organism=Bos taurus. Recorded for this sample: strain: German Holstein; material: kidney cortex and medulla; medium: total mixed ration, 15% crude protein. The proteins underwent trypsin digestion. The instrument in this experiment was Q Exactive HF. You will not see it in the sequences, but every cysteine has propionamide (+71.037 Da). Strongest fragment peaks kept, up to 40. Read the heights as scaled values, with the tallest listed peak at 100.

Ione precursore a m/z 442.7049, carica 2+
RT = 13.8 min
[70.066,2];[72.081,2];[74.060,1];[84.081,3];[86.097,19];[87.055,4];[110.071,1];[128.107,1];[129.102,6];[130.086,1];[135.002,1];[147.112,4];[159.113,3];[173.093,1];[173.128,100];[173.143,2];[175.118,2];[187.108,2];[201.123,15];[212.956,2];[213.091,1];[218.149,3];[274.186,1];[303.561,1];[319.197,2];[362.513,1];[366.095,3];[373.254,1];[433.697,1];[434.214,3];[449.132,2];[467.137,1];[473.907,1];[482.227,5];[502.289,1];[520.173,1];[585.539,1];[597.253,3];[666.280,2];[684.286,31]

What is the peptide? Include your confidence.
SLSDM(diox)TAK, probable, 90%

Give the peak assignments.
| m/z | ion |
|---|---|
| 147.112 | y1+ |
| 218.149 | y2+ |
| 319.197 | y3+ |
| 482.227 | y4+ |
| 597.253 | y5+ |
| 684.286 | y6+ |
| 201.123 | b2+ |
| 129.102 | y1-H2O+ |
| 130.086 | y1-NH3+ |
| 666.280 | y6-H2O+ |
| 173.128 | a2+ |
| 433.697 | precursor-H2O++ |
| 173.093 | internal TA |
| 366.095 | internal SDM(diox) |
| 74.060 | imm(T) |
| 84.081 | imm(K-NH3) |
| 86.097 | imm(L/I) |

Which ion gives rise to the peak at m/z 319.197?
m/z 319.197 is due to y3+, that is, the last 3 residues (TAK), charge 1+.